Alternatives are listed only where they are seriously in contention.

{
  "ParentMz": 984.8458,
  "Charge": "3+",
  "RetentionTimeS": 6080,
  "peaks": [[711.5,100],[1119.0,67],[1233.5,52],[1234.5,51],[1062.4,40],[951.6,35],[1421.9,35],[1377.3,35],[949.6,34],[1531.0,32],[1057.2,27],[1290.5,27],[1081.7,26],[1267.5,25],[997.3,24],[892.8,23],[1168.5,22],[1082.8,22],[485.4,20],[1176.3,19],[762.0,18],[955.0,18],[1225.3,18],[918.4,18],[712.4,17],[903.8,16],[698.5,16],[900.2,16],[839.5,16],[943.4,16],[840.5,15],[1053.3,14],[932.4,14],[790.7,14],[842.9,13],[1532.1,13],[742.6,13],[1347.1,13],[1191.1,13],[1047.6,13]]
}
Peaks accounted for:
485.4	y4
742.6	y7 +EGA
1081.7	y10 +NPQ
1421.9	y13 +PGW
711.5	y13++
762.0	y14++ +T
1047.6	y19++
1119.0	y21++ +AA
1168.5	y22++ +V
1347.1	y25++ +PFI
1531.0	b15
842.9	b17++ +PG
949.6	y9-H2O
698.5	b7-H2O
1532.1	b15 iso1
ID: TGTPFIVAANKIDTTPGWNPQEGAPIQK at M+1
Assignment confidence: outside chance, 35%
Next best: TGTPFIVAAN(deam)KIDTTPGWNPQEGAPIQK - outside chance, 30%; TGTPFIVAANKIDTTPGWN(deam)PQEGAPIQK - outside chance, 5%; TGTPFIVAANKIDTTPGWNPQ(deam)EGAPIQK - outside chance, 5%; something unlisted - outside chance, 25%

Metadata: This one is from Haloferax volcanii. Conditions of this sample: material: cytoplasmic extract, nickel affinity eluate; extract: His6-tag co-affinity isolation, tryptic digest. Digestion protease: trypsin. Instrument = LTQ Orbitrap Velos; fragmentation = CID. Expect fragment mass errors of up to 0.5 m/z.